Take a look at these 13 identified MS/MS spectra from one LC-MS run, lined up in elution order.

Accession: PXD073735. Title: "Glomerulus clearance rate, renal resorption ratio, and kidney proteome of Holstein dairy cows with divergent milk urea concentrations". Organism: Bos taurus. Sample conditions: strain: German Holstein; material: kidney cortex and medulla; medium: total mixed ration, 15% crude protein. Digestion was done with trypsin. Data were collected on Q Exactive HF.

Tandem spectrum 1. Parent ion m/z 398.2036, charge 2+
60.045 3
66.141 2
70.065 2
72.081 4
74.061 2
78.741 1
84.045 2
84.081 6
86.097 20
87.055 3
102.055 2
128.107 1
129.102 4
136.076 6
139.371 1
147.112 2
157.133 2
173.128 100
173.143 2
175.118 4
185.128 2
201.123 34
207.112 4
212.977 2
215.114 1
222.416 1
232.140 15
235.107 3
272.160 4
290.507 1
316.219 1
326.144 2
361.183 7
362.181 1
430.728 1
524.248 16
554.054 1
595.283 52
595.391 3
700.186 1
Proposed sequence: SLAYEGR (very high)
Ion assignments:
173.13,a(2)
595.28,y(5)
201.12,b(2)
86.10,immonium L/I
524.25,y(4)
232.14,y(2)
361.18,y(3)
136.08,immonium Y
207.11,int AY-28
175.12,y(1)
272.16,b(3)
60.05,a(1)
235.11,int AY
185.13,int LA
84.05,immonium E-18
157.13,int LA-28
102.06,immonium E
215.11,y(2)-17

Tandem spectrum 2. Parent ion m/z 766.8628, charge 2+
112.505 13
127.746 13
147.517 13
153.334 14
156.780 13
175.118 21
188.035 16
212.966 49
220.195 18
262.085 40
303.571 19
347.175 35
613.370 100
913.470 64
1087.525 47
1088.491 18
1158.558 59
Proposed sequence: GM(ox)GLAC(pam)GQDPELVR (high)
Ion assignments:
613.37,y(5)
913.47,y(8)
1158.56,y(10)
1087.53,y(9)
262.09,b(3)
175.12,y(1)

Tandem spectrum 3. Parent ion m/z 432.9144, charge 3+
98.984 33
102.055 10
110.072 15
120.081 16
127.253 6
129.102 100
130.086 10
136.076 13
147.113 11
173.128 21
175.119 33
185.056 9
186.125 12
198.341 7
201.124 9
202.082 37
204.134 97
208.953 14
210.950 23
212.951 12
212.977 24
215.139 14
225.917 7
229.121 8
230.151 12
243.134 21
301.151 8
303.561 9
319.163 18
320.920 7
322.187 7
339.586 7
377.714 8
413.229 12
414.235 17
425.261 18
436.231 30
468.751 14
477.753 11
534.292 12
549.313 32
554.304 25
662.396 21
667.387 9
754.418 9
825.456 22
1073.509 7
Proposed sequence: TKLEASIEHLR (very high)
Ion assignments:
175.12,y(1)
554.30,y(4)
825.46,y(7)
425.26,y(3)
110.07,immonium H
468.75,y(8)-18^2+
230.15,b(2)
413.23,y(7)^2+
534.29,y(9)^2+
477.75,y(8)^2+
102.06,immonium E
754.42,y(6)
667.39,y(5)
377.71,y(6)^2+

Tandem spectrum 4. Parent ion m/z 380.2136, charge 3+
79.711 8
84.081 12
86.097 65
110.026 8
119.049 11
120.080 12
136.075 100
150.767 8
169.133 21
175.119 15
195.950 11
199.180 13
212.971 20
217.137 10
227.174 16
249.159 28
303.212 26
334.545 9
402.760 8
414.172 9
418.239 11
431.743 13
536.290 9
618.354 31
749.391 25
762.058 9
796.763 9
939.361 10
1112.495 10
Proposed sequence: YLLMSIDKR (very high)
Ion assignments:
136.08,immonium Y
86.10,immonium L/I
618.35,y(5)
249.16,a(2)
303.21,y(2)
749.39,y(6)
227.17,int LL
175.12,y(1)
431.74,y(7)^2+
199.18,int LL-28
84.08,immonium K-17
418.24,y(3)

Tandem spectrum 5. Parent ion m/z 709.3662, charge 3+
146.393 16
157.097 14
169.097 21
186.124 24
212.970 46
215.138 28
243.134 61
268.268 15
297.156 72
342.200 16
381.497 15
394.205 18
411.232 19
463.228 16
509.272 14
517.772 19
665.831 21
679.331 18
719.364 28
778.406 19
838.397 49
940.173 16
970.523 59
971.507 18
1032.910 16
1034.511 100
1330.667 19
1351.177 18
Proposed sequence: LEVAASPGAPAQPVAM(ox)SLSADK (high)
Ion assignments:
1034.51,y(10)
297.16,int PAQ
243.13,b(2)
970.52,y(10)-64
838.40,y(8)
215.14,a(2)
169.10,int AP
665.83,y(13)^2+
1330.67,y(13)
517.77,y(10)^2+
778.41,y(16)^2+
394.21,int PAQP
342.20,b(3)

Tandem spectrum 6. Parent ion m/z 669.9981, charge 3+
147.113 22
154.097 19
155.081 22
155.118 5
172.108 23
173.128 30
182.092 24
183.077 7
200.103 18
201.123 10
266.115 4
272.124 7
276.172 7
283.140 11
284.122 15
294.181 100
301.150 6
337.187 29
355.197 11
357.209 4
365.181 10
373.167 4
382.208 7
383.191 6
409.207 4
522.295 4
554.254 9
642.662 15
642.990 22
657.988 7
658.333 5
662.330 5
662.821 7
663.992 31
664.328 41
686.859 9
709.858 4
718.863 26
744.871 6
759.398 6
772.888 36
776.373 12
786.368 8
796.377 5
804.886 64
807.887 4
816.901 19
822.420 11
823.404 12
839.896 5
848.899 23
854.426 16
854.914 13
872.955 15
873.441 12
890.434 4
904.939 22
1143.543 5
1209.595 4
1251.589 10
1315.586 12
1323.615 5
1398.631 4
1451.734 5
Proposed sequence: QATVGDINTERPGM(ox)LDFK (very high)
Ion assignments:
294.18,y(2)
804.89,y(14)^2+
664.33,precursor-17^3+
772.89,y(14)-64^2+
663.99,precursor-18^3+
173.13,int TV-28
718.86,y(12)^2+
182.09,b(2)-18
848.90,b(16)-18^2+
172.11,a(2)
155.08,int PG
147.11,y(1)
904.94,y(16)^2+
200.10,b(2)
854.43,y(15)^2+
284.12,b(3)-17
823.40,y(7)
776.37,y(13)^2+
283.14,b(3)-18
822.42,y(15)-64^2+
201.12,int TV
554.25,b(6)-18
183.08,b(2)-17
382.21,b(4)-18
276.17,y(2)-18
272.12,int VGD
759.40,y(7)-64
301.15,b(3)
383.19,b(4)-17
796.38,y(14)-17^2+
662.33,y(11)^2+
1323.62,y(11)
522.30,y(4)
1209.60,y(10)
709.86,y(12)-18^2+
409.21,y(3)

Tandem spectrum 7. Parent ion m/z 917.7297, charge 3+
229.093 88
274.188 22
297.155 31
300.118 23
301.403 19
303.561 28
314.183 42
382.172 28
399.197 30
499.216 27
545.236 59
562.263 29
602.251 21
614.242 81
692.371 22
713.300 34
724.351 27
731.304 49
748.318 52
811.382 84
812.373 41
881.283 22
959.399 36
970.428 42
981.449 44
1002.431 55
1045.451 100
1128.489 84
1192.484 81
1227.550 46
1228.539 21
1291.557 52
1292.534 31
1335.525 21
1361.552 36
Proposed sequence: GGNIGYGEPSDQADVVM(ox)SM(ox)STDDFVK (high)
Ion assignments:
1045.45,y(9)
229.09,b(3)
811.38,y(7)
1128.49,y(10)-64
1192.48,y(10)
614.24,int PSDQAD
545.24,b(6)-17
1002.43,y(18)^2+
1291.56,y(11)
748.32,b(8)
731.30,b(8)-17
1227.55,y(11)-64
981.45,y(9)-64
970.43,y(18)-64^2+
1361.55,b(14)
399.20,b(5)
562.26,b(6)
382.17,b(5)-17
499.22,int PSDQA
724.35,y(6)
300.12,int PSD
602.25,b(7)-17
1228.54,b(13)-18

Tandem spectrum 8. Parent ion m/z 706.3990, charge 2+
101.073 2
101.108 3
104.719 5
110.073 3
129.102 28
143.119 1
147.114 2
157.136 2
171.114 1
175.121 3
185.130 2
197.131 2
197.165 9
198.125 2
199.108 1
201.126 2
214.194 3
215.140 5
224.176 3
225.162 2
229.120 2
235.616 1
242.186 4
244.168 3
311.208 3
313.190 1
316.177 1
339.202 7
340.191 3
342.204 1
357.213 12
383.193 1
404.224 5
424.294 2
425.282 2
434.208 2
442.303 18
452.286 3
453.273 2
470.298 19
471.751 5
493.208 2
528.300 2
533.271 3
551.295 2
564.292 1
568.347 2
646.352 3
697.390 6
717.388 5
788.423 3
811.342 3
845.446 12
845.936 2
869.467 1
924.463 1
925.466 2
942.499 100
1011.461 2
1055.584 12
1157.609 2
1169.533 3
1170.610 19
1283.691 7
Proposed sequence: KLDLPGAALEAASR (very high)
Ion assignments:
942.50,y(10)
1170.61,y(12)
470.30,b(4)
442.30,a(4)
357.21,b(3)
1055.58,y(11)
845.45,y(9)
1283.69,y(13)
339.20,b(3)-18
697.39,precursor-18^2+
404.22,y(4)
471.75,y(10)^2+
717.39,y(7)
242.19,b(2)
224.18,b(2)-18
452.29,b(4)-18
101.11,a(1)
646.35,y(6)
175.12,y(1)
214.19,a(2)
788.42,y(8)
533.27,y(5)
453.27,b(4)-17
225.16,b(2)-17
528.30,y(11)^2+
925.47,y(10)-17
229.12,int LD
185.13,int AL
383.19,int DLPG
342.20,int LDL

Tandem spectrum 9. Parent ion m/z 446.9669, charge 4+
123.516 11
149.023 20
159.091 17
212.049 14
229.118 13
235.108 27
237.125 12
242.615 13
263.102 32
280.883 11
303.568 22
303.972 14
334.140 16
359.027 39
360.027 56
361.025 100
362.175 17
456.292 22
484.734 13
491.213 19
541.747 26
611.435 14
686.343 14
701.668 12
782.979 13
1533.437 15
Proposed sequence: DFVEVLDGSHDDAPLR (high)
Ion assignments:
263.10,b(2)
235.11,a(2)
541.75,y(10)^2+
456.29,y(4)
491.21,b(4)
686.34,y(6)

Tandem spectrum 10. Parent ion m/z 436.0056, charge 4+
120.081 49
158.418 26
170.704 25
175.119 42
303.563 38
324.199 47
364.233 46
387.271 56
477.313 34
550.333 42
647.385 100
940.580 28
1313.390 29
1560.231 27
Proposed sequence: IHLISTQSTIPYVLR (high)
Ion assignments:
647.39,y(5)
387.27,y(3)
324.20,y(5)^2+
364.23,b(3)
175.12,y(1)
550.33,y(4)
477.31,b(4)

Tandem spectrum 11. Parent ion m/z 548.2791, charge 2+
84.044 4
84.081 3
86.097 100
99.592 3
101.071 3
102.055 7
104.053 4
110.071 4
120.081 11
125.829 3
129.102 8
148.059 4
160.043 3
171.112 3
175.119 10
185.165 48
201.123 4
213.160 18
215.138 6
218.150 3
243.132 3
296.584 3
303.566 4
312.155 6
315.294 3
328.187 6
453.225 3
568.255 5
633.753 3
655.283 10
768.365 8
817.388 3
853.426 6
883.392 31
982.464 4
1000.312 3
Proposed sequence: IVDISDMFR (very high)
Ion assignments:
86.10,immonium L/I
185.17,a(2)
883.39,y(7)
213.16,b(2)
120.08,immonium F
175.12,y(1)
655.28,y(5)
768.37,y(6)
328.19,b(3)
568.26,y(4)
104.05,immonium M
982.46,y(8)
201.12,int IS
453.23,y(3)

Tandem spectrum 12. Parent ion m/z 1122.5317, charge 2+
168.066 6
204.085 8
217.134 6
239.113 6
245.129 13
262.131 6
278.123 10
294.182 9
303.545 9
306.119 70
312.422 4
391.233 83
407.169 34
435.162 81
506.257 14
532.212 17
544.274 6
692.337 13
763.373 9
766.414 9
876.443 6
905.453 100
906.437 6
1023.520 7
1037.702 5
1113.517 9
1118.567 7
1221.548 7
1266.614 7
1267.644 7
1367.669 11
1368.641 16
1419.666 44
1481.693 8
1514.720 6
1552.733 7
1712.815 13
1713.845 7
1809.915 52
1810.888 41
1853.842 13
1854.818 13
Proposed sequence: (pyro)-QGHEPPTFTGWFLAWDPFK (very high)
Ion assignments:
905.45,y(15)^2+
391.23,y(3)
435.16,b(4)
306.12,b(3)
1809.92,y(15)
407.17,a(4)
532.21,b(5)
506.26,y(4)
692.34,y(5)
1712.82,y(14)
245.13,int PF
1853.84,b(16)
1367.67,y(11)
278.12,a(3)
763.37,y(6)
1113.52,precursor-18^2+
294.18,y(2)
1481.69,b(13)
1221.55,b(11)
1552.73,b(14)
1023.52,y(8)
1266.61,y(10)
217.13,int PF-28
1514.72,y(12)
544.27,int PPTFT

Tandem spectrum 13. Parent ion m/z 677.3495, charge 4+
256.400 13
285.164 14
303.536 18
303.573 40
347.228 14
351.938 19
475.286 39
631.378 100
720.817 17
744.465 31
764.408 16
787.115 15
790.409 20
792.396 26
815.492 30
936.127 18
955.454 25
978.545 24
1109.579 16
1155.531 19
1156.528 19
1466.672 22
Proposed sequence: FPPLYSSYAELDTIMYALGVGASIK (high)
Ion assignments:
631.38,y(7)
475.29,y(5)
744.47,y(8)
815.49,y(9)
792.40,b(7)
955.45,b(8)
978.55,y(10)
1466.67,b(13)-18
1156.53,b(10) 13C
1155.53,b(10)
347.23,y(3)